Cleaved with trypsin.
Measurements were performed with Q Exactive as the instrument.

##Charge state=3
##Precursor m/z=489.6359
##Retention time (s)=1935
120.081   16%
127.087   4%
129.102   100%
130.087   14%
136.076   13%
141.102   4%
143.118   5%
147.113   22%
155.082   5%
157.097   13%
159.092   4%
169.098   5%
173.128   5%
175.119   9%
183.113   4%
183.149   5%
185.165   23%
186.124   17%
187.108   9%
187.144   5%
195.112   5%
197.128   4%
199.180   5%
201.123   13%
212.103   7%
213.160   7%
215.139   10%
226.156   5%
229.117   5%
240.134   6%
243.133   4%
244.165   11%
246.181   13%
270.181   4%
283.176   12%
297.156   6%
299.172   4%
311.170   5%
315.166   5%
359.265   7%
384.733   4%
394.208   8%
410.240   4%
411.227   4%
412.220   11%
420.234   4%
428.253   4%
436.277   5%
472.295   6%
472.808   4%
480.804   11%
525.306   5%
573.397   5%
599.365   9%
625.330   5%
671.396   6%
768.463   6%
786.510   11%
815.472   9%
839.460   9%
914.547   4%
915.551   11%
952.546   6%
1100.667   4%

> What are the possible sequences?
1. GVIPGKEGGVTLLVK (prob. 0.99)

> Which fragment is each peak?
a2	129.102
y1-NH3	130.087
y1	147.113
b2	157.097
y2	246.181
b3	270.181
PGK internal	283.176
GKE-H2O internal	297.156
GKE internal	315.166
y3	359.265
PGKE internal	412.220
y5	573.397
y12²⁺	599.365
y8	786.510
y9	915.551
y11	1100.667

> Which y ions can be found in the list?
y1, y2, y3, y5, y8, y9, y11 and y12.

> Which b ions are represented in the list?
b2 and b3.

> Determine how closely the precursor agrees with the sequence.
Theoretical m/z 489.6362; mass error -0.6 ppm.